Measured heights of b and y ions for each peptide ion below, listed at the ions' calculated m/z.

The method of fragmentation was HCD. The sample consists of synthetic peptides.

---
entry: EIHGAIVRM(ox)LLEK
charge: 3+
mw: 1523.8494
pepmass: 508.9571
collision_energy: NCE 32
Mz: [147.113,219.111,243.134,276.155,380.193,389.239,437.214,452.768,502.324,508.251,509.310,512.274,544.828,568.816,573.339,621.336,625.358,641.869,649.359,689.879,698.411,904.528,1088.650,1136.625,1145.671]
i: [613,51,99,179,294,104,43,14,40,104,196,119,95,514,1000,37,91,807,142,58,24,19,18,39,41]
ann: ["y1","b4++","b2","y2","b3","y3","b4","y7++","y4","b5","y8++","b9++","y9++","b10++","y10++","b6","b11++","y11++","y5","b12++","y12++","y7","y9","b10","y10"]

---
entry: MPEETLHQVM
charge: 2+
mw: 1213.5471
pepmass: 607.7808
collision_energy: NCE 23
Mz: [150.058,229.101,249.127,358.143,377.185,483.721,487.186,514.244,533.255,542.261,701.317,728.376,838.376,857.419,966.435,986.461,1065.503,1083.514]
i: [128,59,70,89,83,662,46,54,1000,581,57,70,155,46,106,176,71,341]
ann: ["y1","b2","y2","b3","y3","b8++","b4","y4","b9++","y9++","b6","y6","b7","y7","b8","y8","b9","y9"]

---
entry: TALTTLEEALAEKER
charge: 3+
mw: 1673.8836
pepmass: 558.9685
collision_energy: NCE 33
Mz: [173.092,175.119,286.176,432.257,537.775,561.299,594.317,644.841,686.372,695.365,745.420,751.907,816.457,945.500,1074.543]
i: [1000,401,206,191,197,170,235,620,204,896,595,773,365,436,413]
ann: ["b2","y1","b3","y3","y9++","y4","y10++","y11++","b13++","y12++","y6","y13++","y7","y8","y9"]

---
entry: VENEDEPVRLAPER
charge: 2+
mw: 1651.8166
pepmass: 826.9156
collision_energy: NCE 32
Mz: [175.119,229.118,343.161,401.214,469.283,472.251,533.804,585.336,587.231,591.317,626.812,655.839,712.860,777.381,937.558,1068.496,1181.580,1252.617,1478.712]
i: [324,42,52,137,386,86,1000,79,43,147,37,42,357,20,18,45,20,273,107]
ann: ["y1","b2","b3","y3","y8++","y4","y9++","y5","b5","y10++","b11++","y11++","y12++","y13++","y8","b9","b10","b11","b13"]

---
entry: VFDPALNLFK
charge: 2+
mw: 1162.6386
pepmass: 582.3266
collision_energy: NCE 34
Mz: [147.113,247.144,294.181,362.171,401.745,407.265,459.258,521.308,634.392,705.429,802.482,917.509,1064.578]
i: [181,252,118,161,366,106,23,186,173,167,1000,432,109]
ann: ["y1","b2","y2","b3","y7++","y3","y8++","y4","y5","y6","y7","y8","y9"]

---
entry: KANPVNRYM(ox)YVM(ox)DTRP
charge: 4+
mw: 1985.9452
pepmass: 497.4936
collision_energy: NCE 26
Mz: [116.071,255.655,272.172,314.182,318.145,364.187,367.679,373.219,411.235,472.259,488.246,545.777,627.308,635.282,676.843,734.350,739.332]
i: [213,84,48,109,88,91,26,336,159,65,528,789,1000,871,288,42,164]
ann: ["y1","b5++","y2","b3","y5++","b9+++","y6++","y3","b4","b8++","y4","b9++","b10++","y5","b11++","y6","y11++"]

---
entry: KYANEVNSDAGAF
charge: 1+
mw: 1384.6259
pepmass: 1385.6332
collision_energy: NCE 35
Mz: [166.086,292.166,363.203,365.182,477.246,567.241,606.288,681.284,705.357,780.352,819.400,906.432,1021.458,1092.496,1149.517,1220.554]
i: [32,95,199,21,171,22,575,51,1000,29,415,239,671,246,168,245]
ann: ["y1","b2","b3","y4","b4","y6","b5","y7","b6","y8","b7","b8","b9","b10","b11","b12"]

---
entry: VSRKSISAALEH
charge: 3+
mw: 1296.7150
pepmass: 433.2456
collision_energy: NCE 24
Mz: [156.077,187.108,235.124,270.642,279.672,285.119,314.158,336.214,379.730,398.203,414.217,415.248,450.767,469.241,471.304,507.309,540.278,556.315,558.336,571.830,599.831,627.310,671.420,740.394,758.452,827.426,829.489,900.526]
i: [1000,41,29,25,156,190,99,592,239,231,62,238,225,634,173,177,488,61,204,455,467,783,202,41,38,12,17,30]
ann: ["y1","b2","y4++","y5++","b5++","y2","y6++","b6++","b7++","y3","y8++","b8++","b9++","y4","b4","b10++","y5","y10++","b5","b11++","y11++","y6","b6","y7","b7","y8","b8","b9"]

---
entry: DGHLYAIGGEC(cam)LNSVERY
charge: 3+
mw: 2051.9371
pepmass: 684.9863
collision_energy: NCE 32
Mz: [182.081,310.115,338.182,423.199,467.225,507.238,520.745,566.293,586.262,653.325,657.299,767.368,770.383,827.405,880.452,884.426,1013.469,1040.483,1173.499]
i: [508,217,196,227,311,46,41,214,292,572,707,1000,417,133,343,199,201,166,87]
ann: ["y1","b3","y2","b4","y3","b10++","y8++","y4","b5","y5","b6","y6","b7","b8","y7","b9","b10","y8","b11"]

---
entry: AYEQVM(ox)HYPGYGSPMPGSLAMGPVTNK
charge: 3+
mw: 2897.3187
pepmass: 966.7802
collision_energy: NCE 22
Mz: [147.113,235.108,261.156,362.203,364.150,492.209,558.325,586.311,591.277,596.758,615.346,651.831,678.290,700.357,706.801,738.313,743.873,746.387,750.317,772.384,798.843,817.424,853.916,864.363,875.372,930.508,930.953,941.400,984.916,1017.540,1038.435,1041.458,1074.561,1076.977,1142.497,1154.532,1171.614,1192.509,1268.095,1269.068,1302.654,1332.616,1355.573,1399.707,1412.594,1499.626,1727.719]
i: [36,60,87,147,26,45,112,1000,60,23,332,18,44,490,94,36,91,174,243,49,87,182,20,255,48,96,102,36,31,56,148,38,62,80,48,52,682,41,22,46,40,25,62,190,63,197,102]
ann: ["y1","b2","y2","y3","b3","b4","y5","y12++","b5","b10++","y6","y13++","b11++","y14++","b12++","b6","y15++","y7","b13++","y16++","b14++","y8","y17++","b15++","b7","y9","y19++","b17++","b18++","y10","b8","b19++","y11","b20++","b21++","y22++","y12","b10","y24++","b24++","y13","y25++","b11","y14","b12","b13","b15"]

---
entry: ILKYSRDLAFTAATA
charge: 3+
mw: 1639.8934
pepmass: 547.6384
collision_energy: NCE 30
Mz: [191.103,227.175,262.140,355.270,438.751,495.293,530.811,604.345,654.869,690.388,725.906,776.430,876.494,1060.615,1207.683]
i: [1000,322,49,32,28,42,184,280,582,781,292,45,30,101,40]
ann: ["y2","b2","y3","b3","b7++","b8++","b9++","b10++","b11++","b12++","b13++","b14++","b7","b9","b10"]

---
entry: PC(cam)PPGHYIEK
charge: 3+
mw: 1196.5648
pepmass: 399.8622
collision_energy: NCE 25
Mz: [147.113,258.091,276.155,276.655,323.642,345.184,355.143,373.695,389.239,405.174,422.222,461.716,470.748,509.218,526.237,550.763,552.303,646.277,689.362,746.383,809.340,843.436]
i: [120,385,63,5,142,62,21,9,56,115,228,50,1000,72,57,118,114,32,14,28,5,133]
ann: ["y1","b2","y2","y4++","b6++","y5++","b3","y6++","y3","b7++","y7++","b8++","y8++","b5","b9++","y9++","y4","b6","y5","y6","b7","y7"]

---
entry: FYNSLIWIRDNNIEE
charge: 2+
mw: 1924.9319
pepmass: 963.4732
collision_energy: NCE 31
Mz: [148.060,277.103,311.139,425.182,445.204,512.214,625.298,738.382,889.401,924.461,1002.485,1037.546,1188.564,1193.647,1301.648,1308.674,1414.733,1422.716,1501.765,1536.759,1615.807,1649.844]
i: [28,51,260,174,39,119,103,50,369,28,255,28,1000,51,669,42,138,36,133,132,111,45]
ann: ["y1","y2","b2","b3","y7++","b4","b5","b6","y7","b7","y8","b8","y9","b9","y10","b10","y11","b11","y12","b12","y13","b13"]